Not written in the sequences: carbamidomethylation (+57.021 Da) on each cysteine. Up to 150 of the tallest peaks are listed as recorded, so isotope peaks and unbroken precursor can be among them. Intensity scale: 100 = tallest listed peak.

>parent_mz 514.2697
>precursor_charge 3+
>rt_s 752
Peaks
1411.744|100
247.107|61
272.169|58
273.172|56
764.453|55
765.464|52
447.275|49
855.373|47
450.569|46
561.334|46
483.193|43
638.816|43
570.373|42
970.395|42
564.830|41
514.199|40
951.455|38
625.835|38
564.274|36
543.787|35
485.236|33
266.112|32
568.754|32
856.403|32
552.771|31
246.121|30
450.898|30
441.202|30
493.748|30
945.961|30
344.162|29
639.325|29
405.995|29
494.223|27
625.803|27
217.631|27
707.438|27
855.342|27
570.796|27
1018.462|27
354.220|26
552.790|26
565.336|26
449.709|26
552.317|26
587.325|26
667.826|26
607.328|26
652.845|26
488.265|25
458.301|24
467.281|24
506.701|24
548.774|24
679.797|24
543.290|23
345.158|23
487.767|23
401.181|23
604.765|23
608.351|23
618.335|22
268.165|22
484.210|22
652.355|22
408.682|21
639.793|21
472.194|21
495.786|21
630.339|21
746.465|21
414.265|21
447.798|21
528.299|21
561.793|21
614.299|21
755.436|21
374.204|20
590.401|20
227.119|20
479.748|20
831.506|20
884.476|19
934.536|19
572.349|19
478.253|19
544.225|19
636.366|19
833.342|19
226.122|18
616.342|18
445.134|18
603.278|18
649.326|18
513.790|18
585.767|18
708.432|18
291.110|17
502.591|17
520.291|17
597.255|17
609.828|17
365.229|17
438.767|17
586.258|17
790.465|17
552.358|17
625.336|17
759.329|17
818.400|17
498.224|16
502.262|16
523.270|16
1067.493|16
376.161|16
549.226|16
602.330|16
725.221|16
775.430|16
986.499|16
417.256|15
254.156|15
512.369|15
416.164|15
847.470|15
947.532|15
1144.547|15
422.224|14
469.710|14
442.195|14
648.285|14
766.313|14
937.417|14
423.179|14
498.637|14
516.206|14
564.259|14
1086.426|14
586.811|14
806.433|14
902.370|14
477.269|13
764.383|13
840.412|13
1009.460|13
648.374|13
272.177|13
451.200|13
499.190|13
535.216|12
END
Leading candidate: QYEGGNKGHRPAVK - doubtful
Neutral mass: 1539.787 Da
Peaks accounted for:
y4	414.265
y5	570.373
y6	707.438
y6 2+	354.220
y7	764.453
y12 2+	625.336
b5	535.216
b10 2+	564.274
y11-NH3 2+	552.317
y12-H2O 2+	616.342
b8-H2O 2+	408.682
b12-NH3 2+	639.793

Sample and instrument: Species listed for the study: Saccharomyces cerevisiae and Escherichia coli str. K-12 substr. W3110. Conditions of this sample: extract: newly synthesised protein eluate (amino acid-blocked streptavidin beads). The peptides result from digestion with trypsin. Acquisition instrument: Bruker Daltonics timsTOF series.